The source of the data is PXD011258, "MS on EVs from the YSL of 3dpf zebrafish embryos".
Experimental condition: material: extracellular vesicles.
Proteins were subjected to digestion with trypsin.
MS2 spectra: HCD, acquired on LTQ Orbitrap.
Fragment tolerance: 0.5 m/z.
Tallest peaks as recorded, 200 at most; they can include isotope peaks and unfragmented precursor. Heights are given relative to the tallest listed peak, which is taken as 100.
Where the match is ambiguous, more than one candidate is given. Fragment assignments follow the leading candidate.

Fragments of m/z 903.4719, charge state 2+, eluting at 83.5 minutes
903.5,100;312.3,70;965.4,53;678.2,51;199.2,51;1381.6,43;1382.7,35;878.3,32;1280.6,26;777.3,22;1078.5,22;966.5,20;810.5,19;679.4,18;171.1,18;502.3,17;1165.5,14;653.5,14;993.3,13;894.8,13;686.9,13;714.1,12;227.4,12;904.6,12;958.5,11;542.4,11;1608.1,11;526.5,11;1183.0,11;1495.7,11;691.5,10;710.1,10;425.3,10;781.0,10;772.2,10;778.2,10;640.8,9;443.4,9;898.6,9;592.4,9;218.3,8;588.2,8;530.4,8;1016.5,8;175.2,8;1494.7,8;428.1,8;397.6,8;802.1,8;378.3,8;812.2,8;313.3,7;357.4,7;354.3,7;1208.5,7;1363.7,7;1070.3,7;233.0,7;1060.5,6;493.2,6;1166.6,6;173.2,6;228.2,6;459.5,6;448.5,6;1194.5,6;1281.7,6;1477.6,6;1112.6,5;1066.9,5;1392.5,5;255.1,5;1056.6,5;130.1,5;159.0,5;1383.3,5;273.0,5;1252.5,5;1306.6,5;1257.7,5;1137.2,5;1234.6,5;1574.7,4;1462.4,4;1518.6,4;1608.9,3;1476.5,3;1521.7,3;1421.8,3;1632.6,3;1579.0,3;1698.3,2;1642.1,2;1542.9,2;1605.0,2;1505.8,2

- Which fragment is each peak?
  218.3 → y2 +AK
378.3 → y3 +C[Carbamidomethyl]
678.2 → y6 +GNE
777.3 → y7 +V
878.3 → y8 +T
965.4 → y9 +S
1078.5 → y10 +L
1165.5 → y11 +S
1280.6 → y12 +D
640.8 → y12^2+
1381.6 → y13 +T
691.5 → y13^2+
1494.7 → y14 +I
199.2 → b2 +VV
312.3 → b3 +L
425.3 → b4 +I
130.1 → y1-NH3
1060.5 → y10-H2O
1477.6 → y14-NH3
171.1 → a2
778.2 → y7 isotope
966.5 → y9 isotope
1166.6 → y11 isotope
1382.7 → y13 isotope

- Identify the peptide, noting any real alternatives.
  {"VVLITDSLSTVGNEC[Carbamidomethyl]AK": "99%"}